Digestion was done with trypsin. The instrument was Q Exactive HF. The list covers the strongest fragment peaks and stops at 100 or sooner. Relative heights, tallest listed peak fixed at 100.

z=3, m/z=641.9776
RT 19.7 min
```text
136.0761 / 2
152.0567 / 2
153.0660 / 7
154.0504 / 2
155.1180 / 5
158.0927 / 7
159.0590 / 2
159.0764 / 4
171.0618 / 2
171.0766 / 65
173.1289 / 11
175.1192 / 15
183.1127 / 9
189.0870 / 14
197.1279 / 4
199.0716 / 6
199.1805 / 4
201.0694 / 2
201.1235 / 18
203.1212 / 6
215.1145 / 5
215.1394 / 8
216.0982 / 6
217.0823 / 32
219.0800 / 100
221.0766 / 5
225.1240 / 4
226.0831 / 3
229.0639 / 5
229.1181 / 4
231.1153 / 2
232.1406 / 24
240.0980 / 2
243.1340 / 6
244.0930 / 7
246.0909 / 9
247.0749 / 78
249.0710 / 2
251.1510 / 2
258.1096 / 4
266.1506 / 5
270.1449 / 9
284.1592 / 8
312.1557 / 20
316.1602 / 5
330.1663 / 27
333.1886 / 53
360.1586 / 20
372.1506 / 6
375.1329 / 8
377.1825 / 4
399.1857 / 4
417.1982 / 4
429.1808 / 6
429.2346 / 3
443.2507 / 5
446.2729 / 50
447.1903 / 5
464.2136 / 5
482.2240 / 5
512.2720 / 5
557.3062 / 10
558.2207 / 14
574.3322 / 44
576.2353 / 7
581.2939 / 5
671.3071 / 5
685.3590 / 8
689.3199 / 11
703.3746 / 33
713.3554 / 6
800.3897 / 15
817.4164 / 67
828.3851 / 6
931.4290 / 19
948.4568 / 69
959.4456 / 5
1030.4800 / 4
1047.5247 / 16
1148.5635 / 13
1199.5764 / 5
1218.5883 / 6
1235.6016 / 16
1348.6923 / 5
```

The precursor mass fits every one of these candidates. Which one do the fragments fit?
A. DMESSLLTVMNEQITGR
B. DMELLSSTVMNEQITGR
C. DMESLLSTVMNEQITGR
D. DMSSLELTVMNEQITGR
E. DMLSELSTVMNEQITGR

E

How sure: very high, 99%
Fragment assignments:
y1-NH3+: 158.09
internal TG: 159.08
internal ST-H2O: 171.08
internal LS-CO: 173.13
y1+: 175.12
internal LS-H2O: 183.11
internal ST: 189.09
internal IT-H2O: 197.13
internal SE-H2O: 199.07
internal LS: 201.12
internal VM-CO: 203.12
y2-NH3+: 215.11
internal IT: 215.14
internal NE-CO: 216.10
internal SE: 217.08
a2+: 219.08
internal EL-H2O: 225.12
internal NE-H2O: 226.08
b2-H2O+: 229.06
internal VM: 231.12
y2+: 232.14
internal EQ-H2O: 240.10
internal EL: 243.13
internal NE: 244.09
internal MN: 246.09
b2+: 247.07
internal EQ: 258.11
internal LSE-H2O: 312.16
y3-NH3+: 316.16
internal LSE: 330.17
y3+: 333.19
b3+: 360.16
internal NEQ: 372.15
internal MNE: 375.13
internal SELS: 417.20
b4-H2O+: 429.18
internal LSEL: 443.25
y4+: 446.27
b4+: 447.19
y5-NH3+: 557.31
b5-H2O+: 558.22
y5+: 574.33
b5+: 576.24
b6-H2O+: 671.31
y6-H2O+: 685.36
b6+: 689.32
y6+: 703.37
y7-NH3+: 800.39
y7+: 817.42
y8-NH3+: 931.43
y8+: 948.46
y9+: 1047.52
y10+: 1148.56
y11-NH3+: 1218.59
y11+: 1235.60
y12+: 1348.69